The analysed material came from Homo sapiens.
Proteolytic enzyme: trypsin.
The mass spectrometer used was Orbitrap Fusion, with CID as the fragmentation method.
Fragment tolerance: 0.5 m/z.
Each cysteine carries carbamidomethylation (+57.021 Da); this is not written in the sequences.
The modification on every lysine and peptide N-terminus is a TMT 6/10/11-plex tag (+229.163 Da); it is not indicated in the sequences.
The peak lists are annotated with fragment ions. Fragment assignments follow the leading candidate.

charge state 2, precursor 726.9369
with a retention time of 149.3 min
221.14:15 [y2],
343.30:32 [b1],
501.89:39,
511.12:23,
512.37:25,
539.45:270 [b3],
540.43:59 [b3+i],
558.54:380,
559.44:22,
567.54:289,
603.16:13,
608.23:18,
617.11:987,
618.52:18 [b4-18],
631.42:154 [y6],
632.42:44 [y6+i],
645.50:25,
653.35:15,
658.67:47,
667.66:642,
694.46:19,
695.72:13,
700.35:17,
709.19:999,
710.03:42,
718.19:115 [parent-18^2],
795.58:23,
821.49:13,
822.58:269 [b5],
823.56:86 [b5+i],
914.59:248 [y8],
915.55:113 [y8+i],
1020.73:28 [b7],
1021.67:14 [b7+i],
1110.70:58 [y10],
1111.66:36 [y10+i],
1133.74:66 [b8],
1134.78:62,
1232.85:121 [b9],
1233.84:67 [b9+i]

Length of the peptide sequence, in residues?
Number of residues: 11.

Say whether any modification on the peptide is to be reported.
No, there is none to report.

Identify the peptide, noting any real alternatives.
LPVPWPTLVTT - 0.99

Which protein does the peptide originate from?
Green fluorescent protein (GFP, P42212, Aequorea victoria), residues 53 to 63.

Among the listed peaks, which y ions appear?
y2, y6, y8 and y10.

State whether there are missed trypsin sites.
Zero missed sites.